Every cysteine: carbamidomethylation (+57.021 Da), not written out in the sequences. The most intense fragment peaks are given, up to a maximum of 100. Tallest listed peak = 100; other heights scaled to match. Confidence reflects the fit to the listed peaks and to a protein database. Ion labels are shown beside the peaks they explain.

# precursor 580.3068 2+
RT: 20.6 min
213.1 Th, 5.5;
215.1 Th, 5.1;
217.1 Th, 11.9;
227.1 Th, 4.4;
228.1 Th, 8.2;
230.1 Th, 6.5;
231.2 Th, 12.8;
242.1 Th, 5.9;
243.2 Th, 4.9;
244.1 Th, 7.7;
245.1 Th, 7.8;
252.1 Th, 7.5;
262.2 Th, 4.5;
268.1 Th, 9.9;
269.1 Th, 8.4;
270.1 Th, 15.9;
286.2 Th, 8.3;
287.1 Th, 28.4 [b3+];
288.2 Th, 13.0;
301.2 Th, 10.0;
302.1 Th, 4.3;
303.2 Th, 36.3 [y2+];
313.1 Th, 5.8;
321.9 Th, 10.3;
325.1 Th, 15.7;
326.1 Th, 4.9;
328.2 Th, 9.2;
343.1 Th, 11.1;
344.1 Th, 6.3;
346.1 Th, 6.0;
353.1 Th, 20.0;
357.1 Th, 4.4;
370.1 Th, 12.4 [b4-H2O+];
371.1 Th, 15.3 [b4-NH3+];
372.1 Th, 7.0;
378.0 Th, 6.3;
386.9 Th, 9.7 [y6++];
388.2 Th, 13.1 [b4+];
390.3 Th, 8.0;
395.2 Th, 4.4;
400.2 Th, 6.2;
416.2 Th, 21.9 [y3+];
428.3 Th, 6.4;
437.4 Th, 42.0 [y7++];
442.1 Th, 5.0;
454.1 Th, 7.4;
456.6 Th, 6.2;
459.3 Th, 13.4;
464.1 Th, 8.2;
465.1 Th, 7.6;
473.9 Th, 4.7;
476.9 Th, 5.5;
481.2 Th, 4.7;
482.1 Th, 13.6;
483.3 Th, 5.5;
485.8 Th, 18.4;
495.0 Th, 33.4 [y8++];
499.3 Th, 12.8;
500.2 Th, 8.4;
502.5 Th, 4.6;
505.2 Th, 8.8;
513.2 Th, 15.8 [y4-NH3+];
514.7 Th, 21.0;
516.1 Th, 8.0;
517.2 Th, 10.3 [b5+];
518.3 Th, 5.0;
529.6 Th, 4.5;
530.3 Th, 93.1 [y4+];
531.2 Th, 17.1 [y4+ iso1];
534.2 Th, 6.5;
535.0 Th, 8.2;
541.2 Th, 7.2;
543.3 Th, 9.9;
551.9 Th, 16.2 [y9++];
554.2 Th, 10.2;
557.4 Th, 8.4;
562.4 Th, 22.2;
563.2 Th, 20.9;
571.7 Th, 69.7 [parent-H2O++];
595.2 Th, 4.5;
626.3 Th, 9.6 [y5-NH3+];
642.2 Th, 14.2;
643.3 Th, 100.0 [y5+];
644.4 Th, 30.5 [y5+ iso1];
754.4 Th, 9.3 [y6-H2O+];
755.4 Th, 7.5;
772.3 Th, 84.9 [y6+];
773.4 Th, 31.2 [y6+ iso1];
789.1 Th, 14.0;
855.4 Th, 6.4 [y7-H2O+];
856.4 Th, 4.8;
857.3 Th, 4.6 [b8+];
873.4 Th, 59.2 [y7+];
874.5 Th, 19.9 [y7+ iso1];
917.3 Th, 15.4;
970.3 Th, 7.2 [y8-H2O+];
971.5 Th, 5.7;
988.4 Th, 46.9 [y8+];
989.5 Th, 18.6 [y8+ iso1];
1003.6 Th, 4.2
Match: GNDTEINIKR
ID confidence: 0.99
Alternatives: nothing close
Chemical formula: C47H82N16O18 | Precursor error: -0.2 ppm | Matched intensity: 58% | Bond coverage: 8 of 9 | Taxon: Bacillus subtilis | Neutral mass: 1158.599 Da | Residues the ladder does not order: K9-R10

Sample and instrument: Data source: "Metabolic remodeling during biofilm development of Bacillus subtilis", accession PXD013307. The sample derives from Bacillus subtilis subsp. subtilis NCIB 3610 = ATCC 6051 = DSM 10. Recorded for this sample: strain: NCIB 3610; material: pellicle biofilm cells; time: 32 h. Enzymatic digestion was performed using trypsin. The data were collected using HCD fragmentation. MS2 resolution: low (0.5 m/z tolerance).